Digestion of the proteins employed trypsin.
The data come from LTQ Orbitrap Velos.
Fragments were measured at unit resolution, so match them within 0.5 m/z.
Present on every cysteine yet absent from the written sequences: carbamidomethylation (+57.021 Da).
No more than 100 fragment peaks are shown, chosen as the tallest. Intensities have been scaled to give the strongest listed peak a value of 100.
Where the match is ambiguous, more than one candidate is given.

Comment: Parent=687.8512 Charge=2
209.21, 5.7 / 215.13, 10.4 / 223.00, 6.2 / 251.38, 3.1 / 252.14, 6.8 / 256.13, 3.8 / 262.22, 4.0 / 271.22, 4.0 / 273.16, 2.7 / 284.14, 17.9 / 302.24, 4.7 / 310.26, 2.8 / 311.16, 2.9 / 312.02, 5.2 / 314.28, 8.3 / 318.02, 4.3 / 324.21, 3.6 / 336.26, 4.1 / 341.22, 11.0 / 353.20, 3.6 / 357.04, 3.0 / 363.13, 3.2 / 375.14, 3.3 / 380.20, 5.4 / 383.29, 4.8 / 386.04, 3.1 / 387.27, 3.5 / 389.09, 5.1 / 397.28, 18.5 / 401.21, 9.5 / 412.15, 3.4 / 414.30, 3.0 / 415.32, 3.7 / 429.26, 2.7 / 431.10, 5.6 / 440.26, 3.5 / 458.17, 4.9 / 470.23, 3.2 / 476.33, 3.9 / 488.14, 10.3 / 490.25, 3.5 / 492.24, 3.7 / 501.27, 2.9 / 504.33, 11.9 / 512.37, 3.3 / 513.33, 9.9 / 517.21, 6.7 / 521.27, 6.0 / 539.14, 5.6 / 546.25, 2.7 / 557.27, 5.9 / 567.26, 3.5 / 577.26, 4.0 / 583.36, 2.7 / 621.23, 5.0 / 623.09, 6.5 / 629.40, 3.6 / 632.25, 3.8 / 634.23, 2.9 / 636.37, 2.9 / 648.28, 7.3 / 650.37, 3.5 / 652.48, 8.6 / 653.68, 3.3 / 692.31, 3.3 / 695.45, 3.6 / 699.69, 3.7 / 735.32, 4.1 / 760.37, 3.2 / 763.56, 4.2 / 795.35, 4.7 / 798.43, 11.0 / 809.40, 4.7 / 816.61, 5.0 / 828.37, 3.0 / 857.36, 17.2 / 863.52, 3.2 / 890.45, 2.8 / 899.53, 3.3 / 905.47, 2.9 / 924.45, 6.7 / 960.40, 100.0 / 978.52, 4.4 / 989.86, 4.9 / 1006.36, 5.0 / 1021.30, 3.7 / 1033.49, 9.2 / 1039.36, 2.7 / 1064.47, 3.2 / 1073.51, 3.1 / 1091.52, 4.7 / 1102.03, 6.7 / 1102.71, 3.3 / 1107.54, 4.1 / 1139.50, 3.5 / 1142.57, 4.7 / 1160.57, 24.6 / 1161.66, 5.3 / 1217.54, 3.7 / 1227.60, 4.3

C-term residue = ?
The residue is arginine (R).

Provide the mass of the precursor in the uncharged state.
Neutral mass: 1373.688 Da; formula: (m/z − 1.00728) × 2.

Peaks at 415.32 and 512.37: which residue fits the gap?
Taking the difference yields 97.05, in agreement with proline (P), residue mass 97.05.

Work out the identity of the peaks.
y9 at 960.40, y11 at 1160.57, b4-H2O at 397.28, b3-H2O at 284.14, b8 at 798.43, b2 at 215.13, y3-H2O at 401.21, y6 at 648.28, y11 13C at 1161.66, b3 at 302.24, y11-H2O at 1142.57, y5 at 577.26, b4 at 415.32, a4 at 387.27, y4 at 490.25, b5 at 512.37, y10 at 1073.51

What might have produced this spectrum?
TISLPSQASADER (confidence 0.98)

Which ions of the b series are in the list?
b2, b3, b4, b5 and b8.